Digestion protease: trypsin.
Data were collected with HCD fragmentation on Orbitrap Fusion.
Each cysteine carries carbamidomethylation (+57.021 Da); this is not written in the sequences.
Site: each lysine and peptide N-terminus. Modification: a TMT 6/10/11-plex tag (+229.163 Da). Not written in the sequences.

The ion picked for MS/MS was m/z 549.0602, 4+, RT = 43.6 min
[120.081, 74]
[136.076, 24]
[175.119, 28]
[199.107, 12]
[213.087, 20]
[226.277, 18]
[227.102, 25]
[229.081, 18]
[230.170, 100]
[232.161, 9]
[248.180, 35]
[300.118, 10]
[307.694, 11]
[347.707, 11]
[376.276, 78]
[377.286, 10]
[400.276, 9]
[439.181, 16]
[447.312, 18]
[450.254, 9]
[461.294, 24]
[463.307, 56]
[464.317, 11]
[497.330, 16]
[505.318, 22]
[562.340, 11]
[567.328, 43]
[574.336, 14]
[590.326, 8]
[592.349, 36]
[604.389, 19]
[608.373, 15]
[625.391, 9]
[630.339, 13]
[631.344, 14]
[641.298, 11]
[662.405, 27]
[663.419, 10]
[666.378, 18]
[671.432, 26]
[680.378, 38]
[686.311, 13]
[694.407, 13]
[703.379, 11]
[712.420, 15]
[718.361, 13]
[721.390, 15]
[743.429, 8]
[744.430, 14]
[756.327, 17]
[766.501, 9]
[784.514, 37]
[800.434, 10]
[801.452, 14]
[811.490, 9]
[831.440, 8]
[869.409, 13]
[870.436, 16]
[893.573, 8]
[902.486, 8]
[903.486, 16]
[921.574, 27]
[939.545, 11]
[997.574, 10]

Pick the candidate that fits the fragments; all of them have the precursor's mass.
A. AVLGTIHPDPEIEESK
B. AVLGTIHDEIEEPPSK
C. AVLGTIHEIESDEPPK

Select A (AVLGTIHPDPEIEESK). Number of matched b and y ions: 13 for A, 8 for B and 6 for C.

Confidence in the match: 99%
Assignments: cleaved tag = 230.170, y1 = 376.276, y2 = 463.307, b9²⁺ = 567.328, b11²⁺ = 680.378, b6 = 784.514, y3 = 592.349, b7 = 921.574, b5 = 671.432, b7²⁺ = 461.294, internal-PDPE = 439.181, y4 = 721.390, b13²⁺ = 801.452, y3-H2O = 574.336, y4-H2O = 703.379, b6-H2O = 766.501, y2²⁺ = 232.161, b2 = 400.276, a7 = 893.573